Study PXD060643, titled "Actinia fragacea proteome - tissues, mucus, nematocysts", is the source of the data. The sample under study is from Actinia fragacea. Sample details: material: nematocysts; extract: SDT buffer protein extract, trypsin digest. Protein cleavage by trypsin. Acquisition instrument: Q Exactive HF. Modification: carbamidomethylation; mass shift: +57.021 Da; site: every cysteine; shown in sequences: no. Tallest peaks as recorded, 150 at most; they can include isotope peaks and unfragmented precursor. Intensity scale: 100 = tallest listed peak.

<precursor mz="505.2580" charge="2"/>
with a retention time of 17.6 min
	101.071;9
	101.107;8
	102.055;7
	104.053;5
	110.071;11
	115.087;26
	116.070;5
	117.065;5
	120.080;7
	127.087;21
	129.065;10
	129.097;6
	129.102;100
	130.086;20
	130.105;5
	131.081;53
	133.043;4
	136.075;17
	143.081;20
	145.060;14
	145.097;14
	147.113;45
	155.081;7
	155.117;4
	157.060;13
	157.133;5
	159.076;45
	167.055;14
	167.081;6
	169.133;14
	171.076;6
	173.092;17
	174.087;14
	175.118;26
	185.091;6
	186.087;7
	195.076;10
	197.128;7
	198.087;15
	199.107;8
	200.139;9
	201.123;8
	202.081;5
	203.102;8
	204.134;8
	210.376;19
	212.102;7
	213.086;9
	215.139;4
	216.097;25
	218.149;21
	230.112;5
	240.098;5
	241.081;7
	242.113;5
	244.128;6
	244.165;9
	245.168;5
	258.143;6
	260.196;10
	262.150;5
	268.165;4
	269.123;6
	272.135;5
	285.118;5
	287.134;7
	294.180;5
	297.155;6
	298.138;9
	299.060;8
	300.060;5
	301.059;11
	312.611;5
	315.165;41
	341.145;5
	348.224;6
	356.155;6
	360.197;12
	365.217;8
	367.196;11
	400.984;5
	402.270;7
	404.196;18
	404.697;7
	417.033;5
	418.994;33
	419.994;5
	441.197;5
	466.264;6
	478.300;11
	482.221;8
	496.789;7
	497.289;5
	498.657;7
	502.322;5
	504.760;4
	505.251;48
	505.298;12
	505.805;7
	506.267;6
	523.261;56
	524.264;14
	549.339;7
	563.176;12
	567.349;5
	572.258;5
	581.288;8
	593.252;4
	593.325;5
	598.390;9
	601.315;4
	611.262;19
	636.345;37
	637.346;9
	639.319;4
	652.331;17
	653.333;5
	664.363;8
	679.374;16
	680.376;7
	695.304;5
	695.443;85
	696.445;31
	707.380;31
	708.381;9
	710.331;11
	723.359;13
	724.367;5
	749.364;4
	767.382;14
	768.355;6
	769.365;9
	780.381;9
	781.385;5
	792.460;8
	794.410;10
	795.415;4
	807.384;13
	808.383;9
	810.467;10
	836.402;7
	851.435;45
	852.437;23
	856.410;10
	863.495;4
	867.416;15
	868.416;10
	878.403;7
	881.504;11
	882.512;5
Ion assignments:
  175.118 y(1) +R
  360.197 y(3) +AN
  523.261 y(4) +Y
  636.345 y(5) +I
  707.380 y(6) +A
  794.410 y(7) +S
  851.435 y(8) +G
  159.076 b(2) +SA
  216.097 b(3) +G
  272.135 y(2)-NH3
  505.251 y(4)-H2O
  198.087 b(3)-H2O
  285.118 b(4)-H2O
  356.155 b(5)-H2O
  131.081 a(2)
  287.134 int AGSA
  136.075 imm. Y
  524.264 y(4) M+1
  637.346 y(5) M+1
  708.381 y(6) M+1
  795.415 y(7) M+1
  852.437 y(8) M+1
Assignment: SAGSAIYANR
Estimated confidence: 0.99
Formula: C42H68N14O15
Share of listed intensity explained: 27%
Bond coverage: 7 of 9
Protein: Mannose-1-phosphate guanyltransferase alpha-B-like (LOC116288117, A0A6P8H5H4)
Protein positions: 248-257
Neutral mass: 1008.501 Da
Probable co-eluting peptide: KADPPVALAK [z=2] - y(1) 147.113, b(2) 200.139, y(2) 218.149, b(3) 315.165, y(4) 402.270, y(6) 598.390, b(7) 679.374, y(7) 695.443, b(8) 792.460, y(8) 810.467, b(9) 863.495, y(9) 881.504